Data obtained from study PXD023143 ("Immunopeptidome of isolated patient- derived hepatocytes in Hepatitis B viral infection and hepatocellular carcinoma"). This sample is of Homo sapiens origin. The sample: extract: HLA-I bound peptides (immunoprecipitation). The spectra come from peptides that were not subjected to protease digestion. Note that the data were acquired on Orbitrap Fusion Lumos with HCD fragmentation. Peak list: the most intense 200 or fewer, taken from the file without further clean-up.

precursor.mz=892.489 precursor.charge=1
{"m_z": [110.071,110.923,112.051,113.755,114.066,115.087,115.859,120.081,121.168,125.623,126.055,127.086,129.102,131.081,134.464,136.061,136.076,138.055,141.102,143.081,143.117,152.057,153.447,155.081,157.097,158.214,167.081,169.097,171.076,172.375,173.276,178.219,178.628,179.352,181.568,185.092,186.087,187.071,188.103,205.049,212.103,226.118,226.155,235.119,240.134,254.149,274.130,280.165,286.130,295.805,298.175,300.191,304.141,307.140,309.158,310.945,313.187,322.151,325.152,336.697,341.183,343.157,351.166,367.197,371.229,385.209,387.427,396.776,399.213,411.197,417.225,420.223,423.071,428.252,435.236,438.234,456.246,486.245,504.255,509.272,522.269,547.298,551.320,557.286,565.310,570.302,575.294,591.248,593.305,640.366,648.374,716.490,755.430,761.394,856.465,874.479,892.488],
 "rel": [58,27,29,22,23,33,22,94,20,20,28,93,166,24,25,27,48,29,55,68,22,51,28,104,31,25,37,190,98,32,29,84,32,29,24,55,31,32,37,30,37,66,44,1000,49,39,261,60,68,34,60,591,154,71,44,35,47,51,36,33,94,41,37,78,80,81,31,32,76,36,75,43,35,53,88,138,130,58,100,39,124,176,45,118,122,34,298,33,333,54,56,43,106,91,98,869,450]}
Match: HPSLSAPAL - very strong
Modified residues: none
Chemical formula: C40H65N11O12
Backbone bonds with an ion: 7 of 8
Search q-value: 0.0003
Protein: CREB-regulated transcription coactivator 2 (CRTC2, Q53ET0)
Location: 389-397
Observed mass: 891.482 Da
Order not shown by the fragments: P7-A8
Fragment ions:
235.119 b2+
874.479 precursor-H2O+
300.191 y3+
892.488 precursor+
593.305 b6+
575.294 b6-H2O+
169.097 internal AP
456.246 internal PSLSA
522.269 b5+
565.310 a6+
755.430 y8+
504.255 b5-H2O+
761.394 b8+
435.236 b4+
385.209 internal PSLS
371.229 y4+
417.225 b4-H2O+
280.165 internal PSL-H2O
298.175 internal PSL
110.071 imm(H)
141.102 internal AP-CO
185.092 internal PS
640.366 y7-H2O+
322.151 b3+
240.134 internal APA
167.081 internal PS-H2O
157.097 internal PS-CO